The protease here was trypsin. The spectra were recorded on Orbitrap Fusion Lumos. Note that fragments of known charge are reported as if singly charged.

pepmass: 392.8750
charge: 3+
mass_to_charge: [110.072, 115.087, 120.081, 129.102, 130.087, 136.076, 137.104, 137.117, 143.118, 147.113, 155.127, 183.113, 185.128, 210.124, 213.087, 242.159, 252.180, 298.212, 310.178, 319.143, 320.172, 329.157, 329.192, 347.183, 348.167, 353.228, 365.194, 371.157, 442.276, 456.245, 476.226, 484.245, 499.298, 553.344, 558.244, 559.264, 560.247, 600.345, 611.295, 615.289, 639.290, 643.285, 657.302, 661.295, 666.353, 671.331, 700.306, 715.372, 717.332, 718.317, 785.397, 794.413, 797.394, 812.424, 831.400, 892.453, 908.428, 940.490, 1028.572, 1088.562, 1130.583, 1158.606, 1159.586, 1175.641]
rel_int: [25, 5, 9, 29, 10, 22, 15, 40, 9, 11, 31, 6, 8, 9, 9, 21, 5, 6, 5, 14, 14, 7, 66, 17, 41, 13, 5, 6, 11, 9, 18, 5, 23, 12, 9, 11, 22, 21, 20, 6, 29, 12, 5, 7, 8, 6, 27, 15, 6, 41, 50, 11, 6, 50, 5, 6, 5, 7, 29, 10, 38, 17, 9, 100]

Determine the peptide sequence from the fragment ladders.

The precursor at m/z 392.8750, charge 3+, has a neutral mass of 1175.603 Da.

Reading from the C-terminal end, the y series starts at water plus a proton (19.018):
y1 155.127: +136.109 = K(+8.01)
y2 242.159: +87.032 = S
y3 329.192: +87.033 = S
y4 442.276: +113.084 = L/I
y5 499.298: +57.022 = G
y6 600.345: +101.047 = T
y7 715.372: +115.027 = D
y8 812.424: +97.052 = P
Going from the last y ion to the whole peptide (MH+): 364.19 = an open gap

These steps get as far as <gap 364.19>PDTGLSSK[Label:13C(6)15N(2)], leaving the gaps open. Read L as L or I.

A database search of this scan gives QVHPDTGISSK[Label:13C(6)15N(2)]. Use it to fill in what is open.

QVH weighs 364.186, for the gap of 364.19.
Peptide mass: 1175.603 Da (calculated).

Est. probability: 0.99
Peak annotations: imm(H) at 110.072 | y1-18 at 137.117 | y1 at 155.127 | b2-18 at 210.124 | y2 at 242.159 | y3 at 329.192 | b3-18 at 347.183 | b3-17 at 348.167 | b3 at 365.194 | PDTG internal at 371.157 | y4 at 442.276 | PDTGI internal at 484.245 | y5 at 499.298 | b5-18 at 559.264 | b5-17 at 560.247 | y6 at 600.345 | b6-17 at 661.295 | y7 at 715.372 | b7-18 at 717.332 | b7-17 at 718.317 | y8-18 at 794.413 | y8 at 812.424 | b8-17 at 831.400